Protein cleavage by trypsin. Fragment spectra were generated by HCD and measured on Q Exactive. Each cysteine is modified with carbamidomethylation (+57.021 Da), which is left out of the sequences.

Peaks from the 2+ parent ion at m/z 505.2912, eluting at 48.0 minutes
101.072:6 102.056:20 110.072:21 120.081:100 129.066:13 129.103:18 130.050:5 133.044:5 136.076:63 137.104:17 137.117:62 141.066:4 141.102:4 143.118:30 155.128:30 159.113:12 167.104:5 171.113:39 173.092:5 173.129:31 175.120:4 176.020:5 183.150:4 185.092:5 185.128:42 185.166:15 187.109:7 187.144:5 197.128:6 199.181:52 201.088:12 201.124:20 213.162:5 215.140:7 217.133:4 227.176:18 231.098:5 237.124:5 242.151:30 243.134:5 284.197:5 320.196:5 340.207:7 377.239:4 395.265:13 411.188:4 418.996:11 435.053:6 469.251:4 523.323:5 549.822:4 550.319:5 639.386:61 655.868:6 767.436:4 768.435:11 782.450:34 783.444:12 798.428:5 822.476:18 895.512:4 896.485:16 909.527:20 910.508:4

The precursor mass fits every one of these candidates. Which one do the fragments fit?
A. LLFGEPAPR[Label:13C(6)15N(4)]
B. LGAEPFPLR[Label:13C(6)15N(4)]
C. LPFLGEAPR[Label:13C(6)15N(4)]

Choose B, LGAEPFPLR[Label:13C(6)15N(4)].

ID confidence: 99%
Fragment ions: immonium E (102.056), immonium F (120.081), a2 (143.118), b2 (171.113), y1 (185.128), b3 (242.151), y5^2+ (320.196), y3 (395.265), y5 (639.386), y6 (768.435), y8 (896.485)